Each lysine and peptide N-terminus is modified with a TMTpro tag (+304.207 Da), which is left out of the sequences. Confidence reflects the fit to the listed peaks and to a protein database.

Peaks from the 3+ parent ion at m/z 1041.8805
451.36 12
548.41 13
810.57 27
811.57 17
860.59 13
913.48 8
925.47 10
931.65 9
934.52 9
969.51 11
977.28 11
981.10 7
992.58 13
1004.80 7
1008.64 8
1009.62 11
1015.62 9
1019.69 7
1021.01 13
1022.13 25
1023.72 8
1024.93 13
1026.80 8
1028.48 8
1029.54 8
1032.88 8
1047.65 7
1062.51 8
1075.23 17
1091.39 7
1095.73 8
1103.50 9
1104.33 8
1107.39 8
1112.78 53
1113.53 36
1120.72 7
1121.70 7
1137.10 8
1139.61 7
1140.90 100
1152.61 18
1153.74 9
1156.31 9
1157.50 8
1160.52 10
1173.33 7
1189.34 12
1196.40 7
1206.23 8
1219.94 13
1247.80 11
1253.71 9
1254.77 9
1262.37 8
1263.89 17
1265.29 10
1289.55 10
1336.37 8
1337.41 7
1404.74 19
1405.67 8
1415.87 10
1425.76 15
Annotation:
| m/z | ion |
|---|---|
| 1404.74 | b9 |
| 860.59 | y14 2+ |
| 1160.52 | b7 or y19 2+ |
| 1289.55 | b8 or y21 2+ |
| 925.47 | y7 |
| 934.52 | b5 |
| 1095.73 | y18 2+ |
| 1405.67 | b9 13C |
| 1029.54 | b6-H2O |
| 1139.61 | y9 |
| 1047.65 | b6 |
Likeliest peptide: ELEEEIIEDPIQELTIEEHLIER (fairly confident)
Modifications: only the fixed ones
Elemental formula: C131[13C]7H224N30[15N]2O49
Calculated monoisotopic mass: 3122.6195 Da
Backbone bonds with an ion: 5 of 22
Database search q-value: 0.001
Protein: Nucleolar complex protein 3 homolog (NOC3L, Q8WTT2)
Location: 185-207
Taxon: Homo sapiens
Observed mass: 3122.620 Da
Residues the ladder does not order: E1-E5, I7-D9, P10-L14, T15-I16, E17-R23

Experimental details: The sample analysed here came from Homo sapiens. Recorded for this sample: strain: HEK293T; material: cultured cells; extract: AHA-labelled newly synthesized proteins, streptavidin enrichment. The protein sample was treated with trypsin for digestion. Mass spectrometer Orbitrap Fusion Lumos, fragmentation CID. Low-resolution MS/MS; allow 0.5 m/z on fragment masses.